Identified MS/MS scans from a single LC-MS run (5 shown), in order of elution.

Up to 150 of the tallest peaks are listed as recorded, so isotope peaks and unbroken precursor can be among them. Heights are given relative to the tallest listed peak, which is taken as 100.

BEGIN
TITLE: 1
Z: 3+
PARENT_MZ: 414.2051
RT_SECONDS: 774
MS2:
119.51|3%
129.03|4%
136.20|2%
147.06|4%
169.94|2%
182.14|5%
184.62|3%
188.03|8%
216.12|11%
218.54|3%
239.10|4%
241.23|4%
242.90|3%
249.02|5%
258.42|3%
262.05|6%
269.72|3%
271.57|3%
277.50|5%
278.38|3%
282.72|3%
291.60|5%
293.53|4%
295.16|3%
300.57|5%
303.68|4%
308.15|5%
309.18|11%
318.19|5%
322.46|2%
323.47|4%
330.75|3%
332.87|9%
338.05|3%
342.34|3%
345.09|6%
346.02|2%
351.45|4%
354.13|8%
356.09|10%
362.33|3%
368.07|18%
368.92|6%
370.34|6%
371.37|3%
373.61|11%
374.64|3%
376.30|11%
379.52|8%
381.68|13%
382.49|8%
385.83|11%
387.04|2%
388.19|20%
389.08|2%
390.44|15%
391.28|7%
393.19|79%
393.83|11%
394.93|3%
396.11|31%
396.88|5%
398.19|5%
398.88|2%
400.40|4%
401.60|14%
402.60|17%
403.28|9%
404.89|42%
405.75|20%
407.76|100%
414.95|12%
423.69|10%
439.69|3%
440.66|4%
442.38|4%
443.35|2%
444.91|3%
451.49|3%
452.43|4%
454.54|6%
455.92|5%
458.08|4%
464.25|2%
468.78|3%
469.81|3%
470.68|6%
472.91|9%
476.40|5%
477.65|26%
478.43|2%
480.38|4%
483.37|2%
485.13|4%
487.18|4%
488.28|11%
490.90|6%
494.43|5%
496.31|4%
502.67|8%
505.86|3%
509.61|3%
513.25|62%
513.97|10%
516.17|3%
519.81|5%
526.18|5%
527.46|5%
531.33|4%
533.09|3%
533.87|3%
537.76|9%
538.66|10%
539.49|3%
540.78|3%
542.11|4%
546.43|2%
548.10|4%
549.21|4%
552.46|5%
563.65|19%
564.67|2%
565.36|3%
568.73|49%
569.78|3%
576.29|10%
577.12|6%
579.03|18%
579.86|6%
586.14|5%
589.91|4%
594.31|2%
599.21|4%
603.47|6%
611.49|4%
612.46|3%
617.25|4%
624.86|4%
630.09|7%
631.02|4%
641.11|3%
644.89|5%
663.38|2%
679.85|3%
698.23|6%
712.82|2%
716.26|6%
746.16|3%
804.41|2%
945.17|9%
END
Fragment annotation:
y(1)	147.06
a(2)	188.03
b(2)	216.12
y(5)++	309.18
y(6)++	373.61
y(10)+++	376.30
y(8)++	477.65
y(4)	488.28
y(9)++	513.25
y(10)++	563.65
y(5)	617.25
Best hit: NTAAHEEPIMK
ID confidence: secure
Mass error: +1.4 ppm
Bond coverage: 7 of 10
Protein: DNA mismatch repair protein MutL (mutL, A0A2T5ILH6)
Protein positions: 453-463

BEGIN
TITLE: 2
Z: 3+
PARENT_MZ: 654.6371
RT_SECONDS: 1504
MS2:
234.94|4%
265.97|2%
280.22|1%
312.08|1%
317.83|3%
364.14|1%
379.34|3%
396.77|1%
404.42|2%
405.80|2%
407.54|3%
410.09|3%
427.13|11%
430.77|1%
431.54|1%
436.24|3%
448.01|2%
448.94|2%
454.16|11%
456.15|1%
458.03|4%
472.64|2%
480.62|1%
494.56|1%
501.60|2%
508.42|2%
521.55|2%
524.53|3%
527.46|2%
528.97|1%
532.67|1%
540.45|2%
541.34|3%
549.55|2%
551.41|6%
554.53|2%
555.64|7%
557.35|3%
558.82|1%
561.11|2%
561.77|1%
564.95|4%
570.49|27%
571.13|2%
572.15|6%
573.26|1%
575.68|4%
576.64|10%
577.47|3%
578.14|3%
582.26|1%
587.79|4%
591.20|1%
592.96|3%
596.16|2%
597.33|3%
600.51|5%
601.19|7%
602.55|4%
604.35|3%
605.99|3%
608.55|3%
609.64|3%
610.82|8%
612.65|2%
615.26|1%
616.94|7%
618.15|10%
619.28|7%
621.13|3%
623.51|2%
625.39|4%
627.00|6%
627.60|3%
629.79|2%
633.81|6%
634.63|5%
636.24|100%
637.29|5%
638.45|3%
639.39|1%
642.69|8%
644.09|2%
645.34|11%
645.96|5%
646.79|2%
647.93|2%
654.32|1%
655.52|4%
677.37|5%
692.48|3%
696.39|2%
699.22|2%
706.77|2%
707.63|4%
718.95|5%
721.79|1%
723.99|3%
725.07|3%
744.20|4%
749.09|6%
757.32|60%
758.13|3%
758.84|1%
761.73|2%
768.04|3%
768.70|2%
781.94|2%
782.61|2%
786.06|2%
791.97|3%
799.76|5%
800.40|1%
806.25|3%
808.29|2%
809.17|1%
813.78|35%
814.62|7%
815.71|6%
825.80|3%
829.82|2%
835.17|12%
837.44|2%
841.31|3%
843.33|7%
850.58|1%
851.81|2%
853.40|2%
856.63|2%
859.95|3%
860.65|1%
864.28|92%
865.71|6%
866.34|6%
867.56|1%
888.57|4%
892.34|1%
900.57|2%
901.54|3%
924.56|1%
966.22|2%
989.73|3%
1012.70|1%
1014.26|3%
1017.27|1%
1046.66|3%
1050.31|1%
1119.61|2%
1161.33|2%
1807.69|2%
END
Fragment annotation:
b(7)++	427.13
y(14)+++ or b(10)-H2O++	576.64
y(10)-H2O++	610.82
y(11)++	677.37
y(12)++ or b(13)++	757.32
y(13)++	813.78
b(7)-NH3	835.17
y(14)++	864.28
Best hit: SFTIC[Carbamidomethyl]DQSETETLM[Oxidation]KR
ID confidence: probable
Mass error: +1.2 ppm
Bond coverage: 4 of 15
Protein: ATP-dependent DNA helicase (C8U37_10698, A0A2T5IMH2)
Protein positions: 111-126

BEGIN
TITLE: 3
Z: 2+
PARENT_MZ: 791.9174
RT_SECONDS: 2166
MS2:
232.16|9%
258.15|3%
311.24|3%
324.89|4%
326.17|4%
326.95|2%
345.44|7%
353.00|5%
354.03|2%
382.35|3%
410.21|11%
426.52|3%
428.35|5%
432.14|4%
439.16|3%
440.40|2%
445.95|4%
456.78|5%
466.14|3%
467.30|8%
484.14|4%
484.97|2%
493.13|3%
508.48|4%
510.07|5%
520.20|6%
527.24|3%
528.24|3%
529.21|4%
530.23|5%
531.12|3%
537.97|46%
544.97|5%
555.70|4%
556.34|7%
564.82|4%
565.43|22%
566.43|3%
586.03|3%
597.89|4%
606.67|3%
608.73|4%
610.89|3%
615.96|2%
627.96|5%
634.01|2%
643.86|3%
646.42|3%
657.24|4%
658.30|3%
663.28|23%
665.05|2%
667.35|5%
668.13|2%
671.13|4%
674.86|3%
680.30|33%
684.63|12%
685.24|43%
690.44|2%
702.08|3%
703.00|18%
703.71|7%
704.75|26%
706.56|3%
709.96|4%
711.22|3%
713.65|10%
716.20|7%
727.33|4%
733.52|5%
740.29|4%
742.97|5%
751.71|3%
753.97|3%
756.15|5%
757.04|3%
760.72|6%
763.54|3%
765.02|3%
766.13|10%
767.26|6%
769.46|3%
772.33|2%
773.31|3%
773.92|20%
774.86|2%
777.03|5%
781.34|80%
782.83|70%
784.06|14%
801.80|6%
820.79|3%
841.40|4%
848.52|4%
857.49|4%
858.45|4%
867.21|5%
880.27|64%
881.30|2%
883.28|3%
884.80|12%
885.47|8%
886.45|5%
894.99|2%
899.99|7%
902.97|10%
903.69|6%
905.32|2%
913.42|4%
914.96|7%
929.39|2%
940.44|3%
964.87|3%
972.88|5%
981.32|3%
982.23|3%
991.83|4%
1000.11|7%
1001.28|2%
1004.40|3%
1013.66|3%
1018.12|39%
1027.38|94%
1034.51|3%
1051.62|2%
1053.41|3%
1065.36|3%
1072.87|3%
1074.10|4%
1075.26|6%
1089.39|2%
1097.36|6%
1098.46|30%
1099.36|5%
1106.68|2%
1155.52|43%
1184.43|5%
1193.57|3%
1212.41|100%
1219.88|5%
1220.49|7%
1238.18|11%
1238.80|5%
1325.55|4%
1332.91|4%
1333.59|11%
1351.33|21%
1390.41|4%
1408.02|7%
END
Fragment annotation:
y(2)	232.16
b(4)-H2O	353.00
b(5)-H2O	410.21
b(6)-H2O	467.30
b(7)-H2O	537.97
y(5)	565.43
y(5) M+1	566.43
y(13)++ or y(6)-NH3	663.28
y(6)	680.30
b(8)-H2O	685.24
b(8)	703.00
y(14)-H2O++	704.75
y(14)++	713.65
y(7)	781.34
precursor-H2O++	782.83
y(8)	880.27
y(8) M+1	881.30
b(10)-H2O	885.47
b(10)-H2O M+1	886.45
b(11)	1018.12
y(9)	1027.38
y(10)	1098.46
y(10) M+1	1099.36
y(11)	1155.52
y(12)	1212.41
b(13)-H2O	1220.49
y(13)	1325.55
b(14)-H2O	1333.59
b(14)	1351.33
Best hit: VGTIGGAFVTDGYIGR
ID confidence: secure
Mass error: +3.2 ppm
Bond coverage: 11 of 15
Protein: Translation initiation factor IF-2 (infB, A0A2T5IKA0)
Protein positions: 739-754

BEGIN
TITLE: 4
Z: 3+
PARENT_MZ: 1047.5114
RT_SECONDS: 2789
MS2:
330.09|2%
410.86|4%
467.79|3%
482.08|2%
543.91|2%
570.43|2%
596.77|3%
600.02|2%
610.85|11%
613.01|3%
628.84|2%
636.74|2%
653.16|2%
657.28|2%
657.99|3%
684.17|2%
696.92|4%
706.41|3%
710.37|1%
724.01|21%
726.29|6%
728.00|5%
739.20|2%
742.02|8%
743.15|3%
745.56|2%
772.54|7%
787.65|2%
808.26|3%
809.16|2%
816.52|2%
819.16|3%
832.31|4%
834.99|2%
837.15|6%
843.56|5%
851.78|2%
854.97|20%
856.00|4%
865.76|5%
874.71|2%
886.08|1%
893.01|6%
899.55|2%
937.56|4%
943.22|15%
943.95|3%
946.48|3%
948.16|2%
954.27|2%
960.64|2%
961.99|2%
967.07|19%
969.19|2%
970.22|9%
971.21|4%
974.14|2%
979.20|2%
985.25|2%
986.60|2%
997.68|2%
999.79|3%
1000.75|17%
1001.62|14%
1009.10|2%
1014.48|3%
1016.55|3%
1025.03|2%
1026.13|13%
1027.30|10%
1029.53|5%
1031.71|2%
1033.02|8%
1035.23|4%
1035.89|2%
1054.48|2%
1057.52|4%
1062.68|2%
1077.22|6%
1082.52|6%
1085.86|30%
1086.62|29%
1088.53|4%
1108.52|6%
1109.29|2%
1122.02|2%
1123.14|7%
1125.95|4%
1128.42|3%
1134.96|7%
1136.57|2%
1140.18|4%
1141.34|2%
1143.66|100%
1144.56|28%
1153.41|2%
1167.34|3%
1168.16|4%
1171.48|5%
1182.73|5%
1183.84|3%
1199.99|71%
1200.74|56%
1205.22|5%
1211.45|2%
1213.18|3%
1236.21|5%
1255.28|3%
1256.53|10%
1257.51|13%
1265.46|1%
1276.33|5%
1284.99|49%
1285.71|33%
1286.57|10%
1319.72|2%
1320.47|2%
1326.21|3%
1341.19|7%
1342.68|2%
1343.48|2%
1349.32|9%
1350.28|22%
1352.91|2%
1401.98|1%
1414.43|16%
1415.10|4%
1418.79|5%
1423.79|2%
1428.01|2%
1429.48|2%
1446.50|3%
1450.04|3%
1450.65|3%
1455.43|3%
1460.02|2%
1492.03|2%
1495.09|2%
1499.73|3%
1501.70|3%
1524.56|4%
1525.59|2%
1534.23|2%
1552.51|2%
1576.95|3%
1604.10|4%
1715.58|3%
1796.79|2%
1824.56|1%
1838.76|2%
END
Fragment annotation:
b(7)	742.02
b(7) M+1	743.15
b(17)-H2O++	854.97
y(18)++ or y(27)+++	943.22
b(9)	970.22
b(9) M+1	971.21
y(19)++	1000.75
y(21)++	1085.86
y(22)++	1143.66
y(23)++	1199.99
y(24)++	1256.53
y(25)++	1284.99
y(26)++	1349.32
y(13)	1414.43
b(14)	1455.43
Best hit: ELAEEGLLDGLDAEAAEANYIHAAVHGM[Oxidation]SK
ID confidence: probable
Mass error: +11.3 ppm
Bond coverage: 9 of 29
Protein: Glutamate synthase (NADH) large subunit (C8U37_10539, A0A2T5IMV9)
Protein positions: 700-729

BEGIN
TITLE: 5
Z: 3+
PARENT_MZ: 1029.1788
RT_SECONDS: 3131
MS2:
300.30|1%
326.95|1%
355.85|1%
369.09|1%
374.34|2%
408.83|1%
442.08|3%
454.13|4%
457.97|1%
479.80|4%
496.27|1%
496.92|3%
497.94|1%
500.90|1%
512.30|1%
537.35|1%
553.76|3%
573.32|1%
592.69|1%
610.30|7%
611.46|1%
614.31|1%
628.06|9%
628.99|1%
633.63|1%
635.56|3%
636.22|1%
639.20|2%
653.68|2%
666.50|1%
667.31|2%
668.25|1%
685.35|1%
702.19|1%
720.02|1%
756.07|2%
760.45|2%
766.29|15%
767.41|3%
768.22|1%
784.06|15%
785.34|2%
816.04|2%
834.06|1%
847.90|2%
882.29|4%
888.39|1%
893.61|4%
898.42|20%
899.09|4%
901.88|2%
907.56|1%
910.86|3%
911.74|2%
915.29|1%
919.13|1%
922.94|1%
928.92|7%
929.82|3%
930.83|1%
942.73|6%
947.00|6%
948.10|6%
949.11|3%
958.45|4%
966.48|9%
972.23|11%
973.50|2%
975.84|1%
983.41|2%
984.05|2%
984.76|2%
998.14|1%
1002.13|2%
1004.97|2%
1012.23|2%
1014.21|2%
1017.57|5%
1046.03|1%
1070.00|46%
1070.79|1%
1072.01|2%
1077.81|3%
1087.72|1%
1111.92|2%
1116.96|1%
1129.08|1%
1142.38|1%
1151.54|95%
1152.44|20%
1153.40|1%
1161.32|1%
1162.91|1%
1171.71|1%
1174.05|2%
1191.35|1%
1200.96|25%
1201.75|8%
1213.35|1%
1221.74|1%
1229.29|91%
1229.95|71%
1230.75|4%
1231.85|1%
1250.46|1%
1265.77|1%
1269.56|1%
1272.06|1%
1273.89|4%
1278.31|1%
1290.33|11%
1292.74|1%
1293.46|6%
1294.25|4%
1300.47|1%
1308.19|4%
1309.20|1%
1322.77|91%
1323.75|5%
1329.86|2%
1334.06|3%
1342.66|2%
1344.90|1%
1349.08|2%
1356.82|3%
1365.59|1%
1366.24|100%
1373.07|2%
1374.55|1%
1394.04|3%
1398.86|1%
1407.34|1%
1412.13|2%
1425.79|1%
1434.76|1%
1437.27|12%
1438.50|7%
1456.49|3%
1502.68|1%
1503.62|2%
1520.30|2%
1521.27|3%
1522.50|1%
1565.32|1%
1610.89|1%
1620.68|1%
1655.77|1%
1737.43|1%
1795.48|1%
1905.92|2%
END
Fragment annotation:
b(5)	442.08
b(6)	628.06
b(6) M+1	628.99
b(8)-H2O	766.29
b(8)-H2O M+1	767.41
b(8)	784.06
y(15)++	847.90
y(16)++	898.42
y(26)+++	972.23
y(18)-H2O++	1012.23
y(19)++	1070.00
y(20)++	1151.54
y(21)++	1200.96
y(22)++	1229.29
b(12)	1290.33
y(23)++	1322.77
y(24)-H2O++	1356.82
y(24)++	1366.24
y(13)	1437.27
Best hit: GLALSWGVYPFVTEKPDSTDEMMELAAK
ID confidence: probable
Mass error: +10.4 ppm
Bond coverage: 10 of 27
Protein: Pyruvate kinase (C8U37_10753, A0A2T5ILI6)
Protein positions: 409-436

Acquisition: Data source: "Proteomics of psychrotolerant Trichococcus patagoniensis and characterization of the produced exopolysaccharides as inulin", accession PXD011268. Source organism: Trichococcus patagoniensis. Experimental condition: strain: DSM 18806T; material: cells; treatment: growth at 30 °C; extract: French press lysate, in-gel tryptic digest; fraction: gel slice a. The protein sample was treated with trypsin for digestion. Peptides were fragmented with CID and the spectra were recorded on LTQ Orbitrap. Fragment masses are of low resolution, good to about 0.5 m/z.